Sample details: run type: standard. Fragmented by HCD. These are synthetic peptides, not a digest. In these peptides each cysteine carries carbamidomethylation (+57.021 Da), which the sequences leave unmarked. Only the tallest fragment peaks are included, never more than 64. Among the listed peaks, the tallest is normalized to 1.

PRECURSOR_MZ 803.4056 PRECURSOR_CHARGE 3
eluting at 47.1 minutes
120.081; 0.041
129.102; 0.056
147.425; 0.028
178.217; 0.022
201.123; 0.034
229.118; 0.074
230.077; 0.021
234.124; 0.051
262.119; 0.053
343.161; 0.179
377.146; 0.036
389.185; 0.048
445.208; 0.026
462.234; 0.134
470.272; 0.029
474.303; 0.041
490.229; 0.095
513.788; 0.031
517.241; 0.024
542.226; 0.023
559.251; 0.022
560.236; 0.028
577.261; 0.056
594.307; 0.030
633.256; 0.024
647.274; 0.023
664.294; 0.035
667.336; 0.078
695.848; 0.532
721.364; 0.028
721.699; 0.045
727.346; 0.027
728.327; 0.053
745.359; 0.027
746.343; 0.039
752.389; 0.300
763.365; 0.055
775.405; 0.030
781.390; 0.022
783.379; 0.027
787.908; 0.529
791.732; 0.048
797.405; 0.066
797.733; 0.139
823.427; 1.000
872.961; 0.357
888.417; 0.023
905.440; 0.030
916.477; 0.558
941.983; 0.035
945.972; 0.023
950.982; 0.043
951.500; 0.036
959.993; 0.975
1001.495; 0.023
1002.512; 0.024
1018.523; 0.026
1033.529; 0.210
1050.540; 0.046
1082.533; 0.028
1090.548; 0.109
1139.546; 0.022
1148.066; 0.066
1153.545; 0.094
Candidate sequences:
#1 LDNFSSVAALGFCSPRPDLVSR [confident]
Molecular formula: C105H166N30O33S; Share of listed intensity explained: 87%; Bonds covered: 14 of 21; Neutral mass: 2407.195 Da; Residues whose order the peaks leave open: F12-C13, P15-D18, L19-R22
What each peak is: imm F = 120.08, a2 = 201.12, b2 = 229.12, internal DN = 230.08, internal NF-CO = 234.12, internal NF = 262.12, b3 = 343.16, internal DNF = 377.15, a4 = 462.23, y8^2+ = 470.27, y4 = 474.30, b4 = 490.23, y9^2+ = 513.79, b5-H2O = 559.25, b5-NH3 = 560.24, b5 = 577.26, b6 = 664.29, y11^2+ = 667.34, y12^2+ = 695.85, y13^2+ = 752.39, b7 = 763.37, y14^2+ = 787.91, precursor-H2O^3+ = 797.41, precursor-NH3^3+ = 797.73, y15^2+ = 823.43, y16^2+ = 872.96, b9-NH3 = 888.42, b9 = 905.44, y17^2+ = 916.48, y18-H2O^2+ = 950.98, y18^2+ = 959.99, b10-NH3 = 1001.50, b10 = 1018.52, y19^2+ = 1033.53, y20^2+ = 1090.55, y21-NH3^2+ = 1139.55, y21^2+ = 1148.07